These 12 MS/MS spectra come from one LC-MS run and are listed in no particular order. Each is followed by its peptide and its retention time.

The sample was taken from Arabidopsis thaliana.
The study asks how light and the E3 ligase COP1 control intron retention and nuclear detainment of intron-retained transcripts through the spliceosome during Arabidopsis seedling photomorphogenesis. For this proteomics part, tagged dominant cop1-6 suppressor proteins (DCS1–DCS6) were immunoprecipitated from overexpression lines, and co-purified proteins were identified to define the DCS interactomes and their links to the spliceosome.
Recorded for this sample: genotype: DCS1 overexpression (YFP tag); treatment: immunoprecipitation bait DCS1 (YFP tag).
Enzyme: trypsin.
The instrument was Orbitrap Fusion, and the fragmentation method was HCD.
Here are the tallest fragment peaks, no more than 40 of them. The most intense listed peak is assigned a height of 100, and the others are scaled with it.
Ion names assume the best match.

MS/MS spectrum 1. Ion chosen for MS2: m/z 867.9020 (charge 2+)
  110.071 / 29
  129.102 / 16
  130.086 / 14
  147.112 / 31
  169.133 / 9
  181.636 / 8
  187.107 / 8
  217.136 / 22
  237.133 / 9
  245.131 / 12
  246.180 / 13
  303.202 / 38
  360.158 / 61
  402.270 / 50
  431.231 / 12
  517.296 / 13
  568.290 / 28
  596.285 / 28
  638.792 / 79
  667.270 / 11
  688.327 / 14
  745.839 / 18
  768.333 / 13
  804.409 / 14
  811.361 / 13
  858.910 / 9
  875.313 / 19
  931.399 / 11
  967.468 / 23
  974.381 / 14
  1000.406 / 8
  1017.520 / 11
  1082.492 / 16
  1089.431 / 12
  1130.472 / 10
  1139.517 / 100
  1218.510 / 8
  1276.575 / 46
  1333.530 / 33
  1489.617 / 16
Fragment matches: y11+ = 1139.517, y12++ = 638.792, b3+ = 360.158, y4+ = 402.270, y12+ = 1276.575, y3+ = 303.202, b12+ = 1333.530, y1+ = 147.112, imm. H = 110.071, b5+ = 596.285, a5+ = 568.290, y9+ = 967.468, a2+ = 217.136, y14++ = 745.839, y10+ = 1082.492, b14+ = 1489.617, y1-H2O+ = 129.102, y8+ = 804.409, y1-NH3+ = 130.086, y13++ = 688.327, y2+ = 246.180, y5+ = 517.296, b7+ = 768.333, y15++ = 811.361, b2+ = 245.131, b8+ = 931.399, b12++ = 667.270, int VH = 237.133, b11+ = 1218.510
Matches:
1. LMDVHGDYSAEDVGVK, probability 99%
Elution time: 59.0 minutes

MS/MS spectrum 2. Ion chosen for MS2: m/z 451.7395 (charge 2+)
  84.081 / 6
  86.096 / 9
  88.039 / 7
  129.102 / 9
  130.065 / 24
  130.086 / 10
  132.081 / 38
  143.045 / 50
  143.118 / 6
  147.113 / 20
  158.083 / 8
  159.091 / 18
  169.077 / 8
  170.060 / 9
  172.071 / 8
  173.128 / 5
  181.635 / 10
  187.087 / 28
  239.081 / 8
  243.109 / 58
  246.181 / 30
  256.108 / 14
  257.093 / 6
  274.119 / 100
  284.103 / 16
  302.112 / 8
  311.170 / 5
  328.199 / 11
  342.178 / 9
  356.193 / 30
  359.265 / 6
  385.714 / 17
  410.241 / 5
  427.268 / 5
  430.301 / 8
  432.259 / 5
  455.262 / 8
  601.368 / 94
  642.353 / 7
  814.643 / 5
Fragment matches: a2+ = 274.119, y6+ = 601.368, int GNA = 243.109, int GNAI = 356.193, y2+ = 246.181, y1+ = 147.113, imm. W = 159.091, y7-NH3++ = 385.714, b2-H2O+ = 284.103, y1-NH3+ = 130.086, y1-H2O+ = 129.102, imm. L/I = 86.096, int GN = 172.071, b2+ = 302.112, y4+ = 430.301, a1+ = 88.039, imm. K-NH3 = 84.081, y3+ = 359.265
Matches:
1. DWGNAIVK, probability 99%
Elution time: 54.0 minutes

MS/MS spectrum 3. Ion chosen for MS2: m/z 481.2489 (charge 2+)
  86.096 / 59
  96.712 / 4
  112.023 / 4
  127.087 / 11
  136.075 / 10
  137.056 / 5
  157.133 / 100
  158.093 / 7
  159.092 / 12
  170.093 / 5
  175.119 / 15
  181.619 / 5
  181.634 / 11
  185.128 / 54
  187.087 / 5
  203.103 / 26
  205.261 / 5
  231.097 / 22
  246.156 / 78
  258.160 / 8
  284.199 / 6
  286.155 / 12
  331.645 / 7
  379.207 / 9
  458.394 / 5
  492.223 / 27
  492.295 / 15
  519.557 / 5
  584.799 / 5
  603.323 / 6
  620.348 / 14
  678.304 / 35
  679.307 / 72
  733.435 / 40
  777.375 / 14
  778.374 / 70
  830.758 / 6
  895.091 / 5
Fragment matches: a2+ = 157.133, y2+ = 246.156, imm. L/I = 86.096, b2+ = 185.128, y5+ = 678.304, y4+ = 492.223, y1+ = 175.119, y6+ = 777.375, int VW = 286.155, imm. W = 159.092, int VW-CO = 258.160, y1-NH3+ = 158.093, b3+ = 284.199
Matches:
1. AIVWMDAR, probability 98%
Elution time: 63.9 minutes

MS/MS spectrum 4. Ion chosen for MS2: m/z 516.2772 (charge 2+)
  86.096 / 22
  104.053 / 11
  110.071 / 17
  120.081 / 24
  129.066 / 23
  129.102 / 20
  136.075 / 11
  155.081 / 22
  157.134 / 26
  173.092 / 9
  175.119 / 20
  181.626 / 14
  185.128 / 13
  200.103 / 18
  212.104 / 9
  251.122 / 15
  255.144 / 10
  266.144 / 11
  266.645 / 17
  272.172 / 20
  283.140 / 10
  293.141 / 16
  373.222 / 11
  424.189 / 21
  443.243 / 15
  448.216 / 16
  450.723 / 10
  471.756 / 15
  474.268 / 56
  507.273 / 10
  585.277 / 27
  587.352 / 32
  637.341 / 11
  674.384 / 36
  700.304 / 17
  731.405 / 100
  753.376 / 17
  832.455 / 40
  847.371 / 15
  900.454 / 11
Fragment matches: y7+ = 731.405, y4+ = 474.268, y8+ = 832.455, y6+ = 674.384, y5+ = 587.352, b2+ = 129.066, imm. L/I = 86.096, int AT-H2O = 155.081, y2+ = 272.172, y1+ = 175.119, b3+ = 200.103, y9-H2O++ = 443.243, y10-H2O++ = 471.756, y3+ = 373.222, y2-NH3+ = 255.144, b4-H2O+ = 283.140, prec-H2O++ = 507.273, int AT = 173.092
Matches:
1. AGATGSITTPR, probability 99%
Elution time: 23.9 minutes

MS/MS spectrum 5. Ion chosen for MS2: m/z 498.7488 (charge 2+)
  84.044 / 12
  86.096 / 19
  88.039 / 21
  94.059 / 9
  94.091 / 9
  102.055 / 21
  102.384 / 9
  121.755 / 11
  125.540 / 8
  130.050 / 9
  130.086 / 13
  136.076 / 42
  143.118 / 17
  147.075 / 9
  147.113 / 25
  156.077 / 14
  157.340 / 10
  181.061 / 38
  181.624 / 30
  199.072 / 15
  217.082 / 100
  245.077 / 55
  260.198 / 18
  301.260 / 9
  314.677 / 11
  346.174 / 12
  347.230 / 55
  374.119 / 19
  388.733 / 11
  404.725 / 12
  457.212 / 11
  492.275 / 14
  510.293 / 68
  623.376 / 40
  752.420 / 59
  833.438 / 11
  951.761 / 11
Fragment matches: a2+ = 217.082, y4+ = 510.293, y6+ = 752.420, y3+ = 347.230, b2+ = 245.077, imm. Y = 136.076, y5+ = 623.376, y1+ = 147.113, imm. E = 102.055, a1+ = 88.039, b3+ = 374.119, imm. L/I = 86.096, y2+ = 260.198, y1-NH3+ = 130.086, imm. E-H2O = 84.044
Matches:
1. DEEIYSIK, probability 99%
Elution time: 48.2 minutes

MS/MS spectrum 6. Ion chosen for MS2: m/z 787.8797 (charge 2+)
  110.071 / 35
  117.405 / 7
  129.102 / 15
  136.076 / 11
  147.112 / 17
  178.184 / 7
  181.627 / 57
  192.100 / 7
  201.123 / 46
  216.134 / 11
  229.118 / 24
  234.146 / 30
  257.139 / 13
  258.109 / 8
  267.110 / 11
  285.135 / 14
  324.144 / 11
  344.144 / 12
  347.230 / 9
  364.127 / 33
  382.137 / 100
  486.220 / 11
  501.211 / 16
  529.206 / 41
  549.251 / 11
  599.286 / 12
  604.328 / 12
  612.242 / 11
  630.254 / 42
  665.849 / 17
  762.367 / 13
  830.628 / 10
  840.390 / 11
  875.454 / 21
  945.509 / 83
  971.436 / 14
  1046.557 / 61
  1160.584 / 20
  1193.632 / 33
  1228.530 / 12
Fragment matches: b3+ = 382.137, y8+ = 945.509, y9+ = 1046.557, int IS = 201.123, b5+ = 630.254, b4+ = 529.206, imm. H = 110.071, b3-H2O+ = 364.127, y10+ = 1193.632, y2+ = 234.146, y1+ = 147.112, y11++ = 665.849, a4+ = 501.211, y1-H2O+ = 129.102, b8+ = 971.436, int HF = 285.135, int HF-CO = 257.139, b10+ = 1228.530, y5+ = 604.328, int PLMEQ = 599.286, b5-H2O+ = 612.242, b7+ = 840.390, y2-H2O+ = 216.134, b8++ = 486.220, int EH = 267.110, y3+ = 347.230, int EQ = 258.109
Matches:
1. DEHFTPLMEQISK, probability 99%
Elution time: 76.2 minutes

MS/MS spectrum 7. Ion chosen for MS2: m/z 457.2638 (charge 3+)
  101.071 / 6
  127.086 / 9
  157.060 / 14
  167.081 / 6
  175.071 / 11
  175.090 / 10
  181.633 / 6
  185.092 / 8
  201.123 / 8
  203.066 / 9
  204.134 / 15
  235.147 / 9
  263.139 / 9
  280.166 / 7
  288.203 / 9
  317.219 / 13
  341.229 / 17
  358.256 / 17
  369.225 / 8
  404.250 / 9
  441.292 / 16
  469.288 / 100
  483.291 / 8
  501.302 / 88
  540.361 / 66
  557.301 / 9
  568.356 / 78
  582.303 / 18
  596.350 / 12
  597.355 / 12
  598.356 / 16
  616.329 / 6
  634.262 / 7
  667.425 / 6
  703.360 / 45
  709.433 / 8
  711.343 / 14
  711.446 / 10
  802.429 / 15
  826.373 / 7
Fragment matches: b4+ = 469.288, y5+ = 501.302, b5+ = 568.356, a5+ = 540.361, y7+ = 703.360, b3+ = 341.229, a4+ = 441.292, y2+ = 204.134, y8+ = 802.429, y3+ = 317.219, int SD-CO = 175.071, b4++ = 235.147, y4+ = 404.250, b2-NH3++ = 127.086, int SD = 203.066, int PS = 185.092, int SL = 201.123, y5-H2O+ = 483.291, b6+ = 667.425, int PS-H2O = 167.081, y6+ = 616.329, imm. Q = 101.071
Matches:
1. RLAQVVSDPSLGK, probability 99%
Elution time: 43.9 minutes

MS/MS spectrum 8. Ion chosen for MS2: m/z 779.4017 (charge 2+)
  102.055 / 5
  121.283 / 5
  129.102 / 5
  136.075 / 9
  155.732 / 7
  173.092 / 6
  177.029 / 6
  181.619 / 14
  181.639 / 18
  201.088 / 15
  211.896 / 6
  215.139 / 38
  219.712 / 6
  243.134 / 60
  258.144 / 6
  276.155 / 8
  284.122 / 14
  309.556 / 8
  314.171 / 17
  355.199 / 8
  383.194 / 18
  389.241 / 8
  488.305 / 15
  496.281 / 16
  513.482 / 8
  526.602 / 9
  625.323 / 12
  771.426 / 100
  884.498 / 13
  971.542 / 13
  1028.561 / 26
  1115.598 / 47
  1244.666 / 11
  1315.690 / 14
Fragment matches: y7+ = 771.426, b2+ = 243.134, y11+ = 1115.598, a2+ = 215.139, y10+ = 1028.561, int PADV = 383.194, b3+ = 314.171, y4+ = 488.305, int EA = 201.088, int PAD = 284.122, y13+ = 1315.690, y9+ = 971.542, y8+ = 884.498, int PADVIE = 625.323, int GSLP = 355.199, y2+ = 276.155, y3+ = 389.241, int EA-CO = 173.092, y2-H2O+ = 258.144, imm. E = 102.055, y1-H2O+ = 129.102
Matches:
1. LEAESGSLPADVIEK, probability 99%
Elution time: 69.1 minutes

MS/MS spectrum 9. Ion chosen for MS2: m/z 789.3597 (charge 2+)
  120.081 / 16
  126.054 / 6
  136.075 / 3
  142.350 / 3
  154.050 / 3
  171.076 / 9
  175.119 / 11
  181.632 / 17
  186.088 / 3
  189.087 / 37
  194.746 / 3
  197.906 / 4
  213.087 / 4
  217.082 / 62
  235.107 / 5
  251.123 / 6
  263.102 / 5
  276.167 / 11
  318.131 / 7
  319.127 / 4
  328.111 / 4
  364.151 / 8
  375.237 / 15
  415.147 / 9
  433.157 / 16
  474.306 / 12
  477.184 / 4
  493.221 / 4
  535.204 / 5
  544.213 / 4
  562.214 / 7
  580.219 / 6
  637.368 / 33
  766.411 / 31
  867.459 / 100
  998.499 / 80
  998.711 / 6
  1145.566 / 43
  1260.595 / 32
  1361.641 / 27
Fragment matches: y7+ = 867.459, y8+ = 998.499, b2+ = 217.082, y9+ = 1145.566, a2+ = 189.087, y5+ = 637.368, y10+ = 1260.595, y6+ = 766.411, y11+ = 1361.641, b4+ = 433.157, imm. F = 120.081, y3+ = 375.237, y4+ = 474.306, y1+ = 175.119, y2+ = 276.167, b4-H2O+ = 415.147, int TDF = 364.151, b5-H2O+ = 562.214, b3+ = 318.131, int DF = 263.102, int DF-CO = 235.107, imm. Y = 136.075
Matches:
1. SETDFMTEYVVTR, probability 99%
Elution time: 86.8 minutes

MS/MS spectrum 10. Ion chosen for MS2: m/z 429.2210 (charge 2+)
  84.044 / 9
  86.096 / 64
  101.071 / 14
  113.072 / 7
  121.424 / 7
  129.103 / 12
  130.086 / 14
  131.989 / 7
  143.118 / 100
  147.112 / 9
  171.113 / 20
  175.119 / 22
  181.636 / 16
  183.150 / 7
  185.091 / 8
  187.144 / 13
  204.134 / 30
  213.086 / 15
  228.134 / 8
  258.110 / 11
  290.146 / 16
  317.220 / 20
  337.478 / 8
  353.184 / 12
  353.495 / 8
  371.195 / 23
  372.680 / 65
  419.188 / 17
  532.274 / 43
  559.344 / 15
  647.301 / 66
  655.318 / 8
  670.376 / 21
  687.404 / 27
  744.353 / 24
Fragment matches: y5+ = 647.301, y6++ = 372.680, imm. L/I = 86.096, y4+ = 532.274, y6+ = 744.353, y1+ = 175.119, y3+ = 419.188, y2+ = 290.146, int PD = 213.086, imm. E-H2O = 84.044, int PD-CO = 185.091, a2+ = 183.150
Matches:
1. LPDIEDR, probability 99%
Elution time: 39.0 minutes

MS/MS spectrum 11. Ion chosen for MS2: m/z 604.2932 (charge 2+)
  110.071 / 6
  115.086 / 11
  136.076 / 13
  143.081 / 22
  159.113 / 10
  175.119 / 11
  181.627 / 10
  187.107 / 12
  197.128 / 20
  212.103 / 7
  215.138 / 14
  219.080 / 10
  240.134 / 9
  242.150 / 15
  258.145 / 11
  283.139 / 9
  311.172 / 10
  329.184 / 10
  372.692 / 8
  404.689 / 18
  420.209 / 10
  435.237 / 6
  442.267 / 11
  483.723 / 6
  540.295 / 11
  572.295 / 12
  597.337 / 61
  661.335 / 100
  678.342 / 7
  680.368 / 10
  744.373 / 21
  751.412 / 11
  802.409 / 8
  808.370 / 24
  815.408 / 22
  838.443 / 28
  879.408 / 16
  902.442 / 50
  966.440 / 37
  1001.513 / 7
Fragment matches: y5+ = 661.335, y5-CH4SO+ = 597.337, y8-CH4SO+ = 902.442, y8+ = 966.440, y6+ = 808.370, b2+ = 143.081, y7-CH4SO+ = 815.408, y6-CH4SO+ = 744.373, y6++ = 404.689, y7+ = 879.408, b3+ = 242.150, int VS = 187.107, prec-CH4SO++ = 572.295, y1+ = 175.119, a2+ = 115.086, int AVS = 258.145, int VS-CO = 159.113, int AM(ox) = 219.080, b4-H2O+ = 311.172, b4+ = 329.184, int AVS-H2O = 240.134, y6-CH4SO++ = 372.692, y9-CH4SO+ = 1001.513, y8++ = 483.723, y3+ = 435.237
Matches:
1. AAVSAM(ox)PELM(ox)R, probability 99%
Elution time: 35.1 minutes

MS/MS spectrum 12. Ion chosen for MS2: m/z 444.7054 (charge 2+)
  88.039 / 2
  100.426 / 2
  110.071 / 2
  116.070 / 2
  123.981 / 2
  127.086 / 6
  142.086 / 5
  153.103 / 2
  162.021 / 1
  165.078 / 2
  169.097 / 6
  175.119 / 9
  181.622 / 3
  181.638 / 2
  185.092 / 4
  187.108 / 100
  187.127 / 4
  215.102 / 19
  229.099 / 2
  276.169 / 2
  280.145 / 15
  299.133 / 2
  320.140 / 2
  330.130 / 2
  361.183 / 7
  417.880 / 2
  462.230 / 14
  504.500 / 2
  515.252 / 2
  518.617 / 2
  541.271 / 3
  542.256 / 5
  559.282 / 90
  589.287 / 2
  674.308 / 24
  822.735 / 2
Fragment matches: a2+ = 187.108, y5+ = 559.282, y6+ = 674.308, b2+ = 215.102, y5++ = 280.145, y4+ = 462.230, y1+ = 175.119, y3+ = 361.183, y5-NH3+ = 542.256, y5-H2O+ = 541.271, b3+ = 330.130, a1+ = 88.039
Matches:
1. DVDPTGER, probability 98%
Elution time: 17.7 minutes